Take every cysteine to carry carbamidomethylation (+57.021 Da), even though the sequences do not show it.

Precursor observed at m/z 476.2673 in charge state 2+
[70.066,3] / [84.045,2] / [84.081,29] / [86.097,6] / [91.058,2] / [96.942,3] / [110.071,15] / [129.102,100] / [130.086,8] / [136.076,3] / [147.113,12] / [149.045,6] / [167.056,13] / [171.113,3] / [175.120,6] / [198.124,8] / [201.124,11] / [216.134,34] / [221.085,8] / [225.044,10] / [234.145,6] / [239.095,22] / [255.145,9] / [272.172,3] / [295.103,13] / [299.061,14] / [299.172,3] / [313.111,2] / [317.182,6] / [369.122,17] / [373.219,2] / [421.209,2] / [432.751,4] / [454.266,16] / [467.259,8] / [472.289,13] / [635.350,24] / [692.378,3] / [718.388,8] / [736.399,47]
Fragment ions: y1 at 175.12, y2 at 272.17, y3 at 373.22, y4 at 472.29, y5 at 635.35, y6 at 736.40, y7^2 at 432.75, b2 at 216.13, b3 at 317.18, y2-17 at 255.15, y6-18 at 718.39, b2-18 at 198.12, b3-18 at 299.17, prec-18^2 at 467.26, immonium P at 70.07, immonium K-17 at 84.08, immonium Y at 136.08
Ranking:
#1 SKTYVTPR (confident, 99%)
Mods: none
Chemical formula: C42H70N12O13
Calculated monoisotopic mass: 950.5185 Da
Matched intensity: 41%
Protein match: Small ribosomal subunit protein uS4 (RpS9, P55935)
Organism: Drosophila melanogaster
Neutral mass: 950.520 Da
Specificity: one end was not made by the enzyme

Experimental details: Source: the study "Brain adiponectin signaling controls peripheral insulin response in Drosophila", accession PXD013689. Species sampled: Drosophila melanogaster. Conditions of this sample: material: whole larvae lysate; extract: anti-Myc immunoprecipitation. Peptides were generated by digestion with trypsin. The measurements were made on Q Exactive.